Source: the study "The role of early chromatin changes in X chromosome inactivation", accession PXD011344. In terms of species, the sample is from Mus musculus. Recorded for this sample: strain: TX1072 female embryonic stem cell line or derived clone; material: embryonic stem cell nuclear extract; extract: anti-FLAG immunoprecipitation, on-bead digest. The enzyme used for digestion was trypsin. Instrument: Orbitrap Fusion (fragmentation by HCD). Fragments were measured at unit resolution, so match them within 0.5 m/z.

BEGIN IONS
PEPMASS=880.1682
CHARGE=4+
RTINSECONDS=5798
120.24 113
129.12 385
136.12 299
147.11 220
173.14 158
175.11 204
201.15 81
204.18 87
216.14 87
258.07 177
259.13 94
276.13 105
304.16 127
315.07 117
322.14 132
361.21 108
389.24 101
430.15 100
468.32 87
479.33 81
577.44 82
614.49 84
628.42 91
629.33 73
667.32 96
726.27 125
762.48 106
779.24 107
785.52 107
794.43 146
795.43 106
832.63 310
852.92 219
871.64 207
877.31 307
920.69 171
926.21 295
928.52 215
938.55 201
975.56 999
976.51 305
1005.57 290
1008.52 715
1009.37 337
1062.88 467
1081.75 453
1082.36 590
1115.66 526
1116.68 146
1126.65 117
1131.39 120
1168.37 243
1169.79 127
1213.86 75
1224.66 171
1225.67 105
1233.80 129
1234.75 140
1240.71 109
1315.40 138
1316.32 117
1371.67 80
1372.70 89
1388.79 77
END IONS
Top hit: SSTGYVFFYMHNDIFEELLAKETQSTSTSKG, 0.99
Modified residues: none
Theoretical neutral mass: 3516.6395 Da
Mass error: +1.2 ppm
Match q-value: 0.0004
Protein: Ubiquitin carboxyl-terminal hydrolase 26 (Usp26, Q99MX1)
Species: Mus musculus
Observed mass: 3516.644 Da
Fragment ions: 204.18 y2, 479.33 y5, 667.32 y7, 1224.66 y12, 928.52 y17++, 1168.37 y21++, 779.24 y21+++, 1233.80 y22++, 1315.40 y23++, 877.31 y23+++, 1388.79 y24++, 926.21 y24+++, 975.56 y25+++, 1062.88 y27+++, 1081.75 y28+++, 1115.66 y29+++, 175.11 b2, 276.13 b3, 258.07 b3-H2O, 315.07 b4-H2O, 147.11 a2, 577.44 y11++ or b6-H2O, 1008.52 y26+++ or y10-NH3, 1082.36 b18-H2O++ or b18-NH3++, 120.24 immonium F, 136.12 immonium Y, 1225.67 y12 isotope